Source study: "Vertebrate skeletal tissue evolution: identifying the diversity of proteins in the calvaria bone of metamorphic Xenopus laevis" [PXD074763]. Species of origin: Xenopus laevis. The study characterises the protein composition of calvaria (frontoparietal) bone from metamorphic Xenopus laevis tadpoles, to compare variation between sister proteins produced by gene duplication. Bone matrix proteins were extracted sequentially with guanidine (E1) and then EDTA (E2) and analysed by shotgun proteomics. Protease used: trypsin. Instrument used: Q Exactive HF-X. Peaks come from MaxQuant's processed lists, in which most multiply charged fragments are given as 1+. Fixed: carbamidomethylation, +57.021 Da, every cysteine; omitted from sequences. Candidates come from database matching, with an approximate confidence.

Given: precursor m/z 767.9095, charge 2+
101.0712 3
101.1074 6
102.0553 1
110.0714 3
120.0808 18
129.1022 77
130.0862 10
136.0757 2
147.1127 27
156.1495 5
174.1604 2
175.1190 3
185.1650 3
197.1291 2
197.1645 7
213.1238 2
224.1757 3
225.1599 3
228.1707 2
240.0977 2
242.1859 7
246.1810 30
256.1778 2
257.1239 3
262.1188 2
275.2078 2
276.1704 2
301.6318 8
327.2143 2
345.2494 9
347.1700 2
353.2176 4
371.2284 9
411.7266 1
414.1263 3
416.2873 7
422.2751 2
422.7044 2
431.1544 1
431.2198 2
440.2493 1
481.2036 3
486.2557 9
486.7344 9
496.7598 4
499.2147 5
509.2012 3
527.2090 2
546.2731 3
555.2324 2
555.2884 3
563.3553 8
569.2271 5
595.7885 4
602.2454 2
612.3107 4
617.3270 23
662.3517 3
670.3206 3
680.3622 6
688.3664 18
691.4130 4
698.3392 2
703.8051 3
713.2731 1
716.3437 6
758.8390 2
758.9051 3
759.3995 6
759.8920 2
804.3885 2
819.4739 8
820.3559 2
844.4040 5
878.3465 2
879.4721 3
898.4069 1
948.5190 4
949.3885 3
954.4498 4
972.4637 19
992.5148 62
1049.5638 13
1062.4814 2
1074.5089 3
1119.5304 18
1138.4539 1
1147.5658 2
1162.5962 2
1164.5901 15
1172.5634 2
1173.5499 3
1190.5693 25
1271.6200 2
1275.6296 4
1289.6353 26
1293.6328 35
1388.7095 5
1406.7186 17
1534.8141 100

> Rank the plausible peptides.
1. KLEDTEQQFAVVK	near certain, 99%

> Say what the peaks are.
* 101.0712 = imm(Q)
* 101.1074 = a1
* 102.0553 = imm(E)
* 120.0808 = imm(F)
* 129.1022 = y1-H2O
* 130.0862 = y1-NH3
* 147.1127 = y1
* 224.1757 = b2-H2O
* 225.1599 = b2-NH3
* 228.1707 = y2-H2O
* 242.1859 = b2
* 246.1810 = y2
* 257.1239 = internal QQ
* 345.2494 = y3
* 347.1700 = internal QFA
* 353.2176 = b3-H2O
* 371.2284 = b3
* 416.2873 = y4
* 422.7044 = b7++
* 486.2557 = b4
* 486.7344 = b8++
* 563.3553 = y5
* 595.7885 = b10++
* 691.4130 = y6
* 698.3392 = b6-H2O
* 716.3437 = b6
* 758.9051 = precursor-H2O++
* 759.3995 = precursor-NH3++
* 819.4739 = y7
* 844.4040 = b7
* 948.5190 = y8
* 954.4498 = b8-H2O
* 972.4637 = b8
* 1049.5638 = y9
* 1119.5304 = b9
* 1147.5658 = y10-NH3
* 1164.5901 = y10
* 1172.5634 = b10-H2O
* 1173.5499 = b10-NH3
* 1190.5693 = b10
* 1271.6200 = b11-H2O
* 1275.6296 = y11-H2O
* 1289.6353 = b11
* 1293.6328 = y11
* 1388.7095 = b12
* 1406.7186 = y12
* 1534.8141 = precursor

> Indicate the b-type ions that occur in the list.
b2, b3, b4, b6, b7, b8, b9, b10, b11 and b12.

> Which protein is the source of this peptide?
Vitamin K-dependent protein C (proc.S, Q7SY86), residues 255 to 267; it is shared, with other genes numbering 1.

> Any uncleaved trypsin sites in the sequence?
Yes: after K1 (1 in all).

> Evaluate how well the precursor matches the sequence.
Referenced to the computed m/z of 767.9092, the error is +0.4 ppm.